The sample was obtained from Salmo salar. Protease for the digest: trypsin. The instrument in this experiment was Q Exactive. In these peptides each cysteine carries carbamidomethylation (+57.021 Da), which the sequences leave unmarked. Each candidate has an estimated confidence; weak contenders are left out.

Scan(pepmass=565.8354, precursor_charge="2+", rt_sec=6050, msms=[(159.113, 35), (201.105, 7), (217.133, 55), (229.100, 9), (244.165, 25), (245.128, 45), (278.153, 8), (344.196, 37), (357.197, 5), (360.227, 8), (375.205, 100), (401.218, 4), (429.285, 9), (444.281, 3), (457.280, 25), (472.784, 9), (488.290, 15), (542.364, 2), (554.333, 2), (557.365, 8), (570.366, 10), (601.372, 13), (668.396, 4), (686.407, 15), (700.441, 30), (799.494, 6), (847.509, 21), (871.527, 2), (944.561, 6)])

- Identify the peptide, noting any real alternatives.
  SVPFVIIPMK
Confidence: confident

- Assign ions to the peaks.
  y2 (278.153); y3 (375.205); y4 (488.290); y5 (601.372); y6 (700.441); y7 (847.509); y8 (944.561); y8++ (472.784); y3-H2O (357.197); a2 (159.113); int(PM-CO) (201.105); int(PF-CO) (217.133); int(PM) (229.100); int(PF) (245.128); int(VPF) (344.196); int(FVI) (360.227); int(PFVI) (457.280); int(PFVII) (570.366)

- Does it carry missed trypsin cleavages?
  Count: 0.

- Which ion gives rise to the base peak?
  The ion y3 gives the peak at m/z 375.205; it corresponds to the last 3 residues (PMK), charge 1+.

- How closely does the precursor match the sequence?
  The theoretical m/z is 565.8357, which gives an error of -0.6 ppm.